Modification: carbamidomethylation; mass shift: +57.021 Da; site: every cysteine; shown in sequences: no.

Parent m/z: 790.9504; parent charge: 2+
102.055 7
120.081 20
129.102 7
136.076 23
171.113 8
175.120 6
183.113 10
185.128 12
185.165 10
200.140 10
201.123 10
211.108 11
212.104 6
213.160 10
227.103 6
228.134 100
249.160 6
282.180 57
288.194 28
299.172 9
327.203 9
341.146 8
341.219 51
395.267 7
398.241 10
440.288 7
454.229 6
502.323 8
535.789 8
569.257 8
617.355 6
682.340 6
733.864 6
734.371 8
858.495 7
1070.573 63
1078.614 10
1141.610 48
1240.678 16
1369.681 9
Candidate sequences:
#1 LNLVAPDQLDLLEK, very high
Mods: none | Molecular formula: C71H121N17O23 | Explained intensity: 65% | Bonds covered: 7 of 13 | Species: Homo sapiens | Order not shown by the fragments: L1-N2, P6-D7, Q8-L9, L11-K14
Explained peaks: {"immonium E": 102.055, "y1-H2O": 129.102, "int. VA": 171.113, "int. LV-CO": 185.165, "a2": 200.140, "b2-NH3": 211.108, "int. LV": 213.160, "b2": 228.134, "int. NLV": 327.203, "int. PDQ": 341.146, "b3": 341.219, "int. NLVA": 398.241, "b4": 440.288, "int. PDQL": 454.229, "y4": 502.323, "y9++": 535.789, "int. PDQLD": 569.257, "y5": 617.355, "int. PDQLDL": 682.340, "y7": 858.495, "y9": 1070.573, "y10": 1141.610, "y11": 1240.678}

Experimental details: Organism: Homo sapiens. The sample: material: formalin-fixed paraffin-embedded tumor tissue; clinical group: diffuse large B-cell lymphoma; mixed: patient tumor and super-SILAC cell line standard; extract: tryptic peptides, strong anion exchange fractionation. enzyme=trypsin. The technique used to fragment the peptides was HCD.